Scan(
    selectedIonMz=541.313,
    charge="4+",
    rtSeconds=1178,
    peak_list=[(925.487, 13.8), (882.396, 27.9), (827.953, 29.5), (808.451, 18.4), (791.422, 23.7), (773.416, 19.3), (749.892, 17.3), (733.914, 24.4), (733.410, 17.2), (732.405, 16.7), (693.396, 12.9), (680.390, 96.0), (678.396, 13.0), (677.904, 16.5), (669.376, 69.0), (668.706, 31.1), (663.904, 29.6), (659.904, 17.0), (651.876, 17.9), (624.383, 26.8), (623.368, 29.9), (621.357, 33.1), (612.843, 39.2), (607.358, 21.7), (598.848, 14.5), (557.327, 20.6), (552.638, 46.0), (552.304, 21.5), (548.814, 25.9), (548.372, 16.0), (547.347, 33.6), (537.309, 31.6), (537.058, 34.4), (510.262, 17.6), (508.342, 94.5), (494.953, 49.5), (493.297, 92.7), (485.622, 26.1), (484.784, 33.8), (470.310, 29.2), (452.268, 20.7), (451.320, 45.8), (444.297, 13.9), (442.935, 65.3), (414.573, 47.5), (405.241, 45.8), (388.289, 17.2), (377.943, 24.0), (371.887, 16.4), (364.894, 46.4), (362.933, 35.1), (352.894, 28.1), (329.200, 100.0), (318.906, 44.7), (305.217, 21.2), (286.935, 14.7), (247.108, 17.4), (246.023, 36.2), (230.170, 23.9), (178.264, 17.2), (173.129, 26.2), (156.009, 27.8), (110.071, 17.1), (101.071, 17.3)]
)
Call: (tmtpro)-VGRRPDQQLQGDGK(tmtpro) [0.99]
Mods: a TMTpro tag on the N-terminus and a TMTpro tag on K14
Chemical formula: C79[13C]14H158N26[15N]4O28
Backbone bonds with an ion: 9 of 13
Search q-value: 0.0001
Protein match: SERPINE1 mRNA-binding protein 1 (Serbp1, Q9CY58)
Position in protein: 109-122
Precursor neutral mass: 2161.223 Da
Order not shown by the fragments: V1-R3, R4-D6
Identified fragments: 101.071 imm Q, 305.217 tag ion, 329.200 b6+++, 371.887 b7+++, 414.573 b8+++, 451.320 y1+, 452.268 b9+++, 484.784 b6-NH3++, 493.297 b6++, 494.953 b10+++, 508.342 y2+, 537.058 prec-NH3++++, 537.309 prec-NH3++++ iso1, 548.814 b7-NH3++, 552.304 b12+++, 557.327 b7++, 612.843 b8-NH3++, 621.357 b8++, 623.368 y3+, 677.904 b9++, 680.390 y4+, 733.410 b10-NH3++, 733.914 b10-NH3++ iso1, 773.416 y11++, 791.422 y5-NH3+, 808.451 y5+, 827.953 b12++

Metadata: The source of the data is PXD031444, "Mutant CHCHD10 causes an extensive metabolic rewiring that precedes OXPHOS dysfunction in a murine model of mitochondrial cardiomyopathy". The sample analysed here came from Mus musculus. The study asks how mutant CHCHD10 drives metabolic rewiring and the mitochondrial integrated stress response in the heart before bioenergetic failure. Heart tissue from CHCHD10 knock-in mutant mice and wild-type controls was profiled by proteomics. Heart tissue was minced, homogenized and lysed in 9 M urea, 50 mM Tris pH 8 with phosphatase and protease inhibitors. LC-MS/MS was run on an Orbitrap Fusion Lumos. The sample: material: heart. The sample was digested using trypsin. Acquisition details: instrument Orbitrap Fusion Lumos, fragmentation HCD.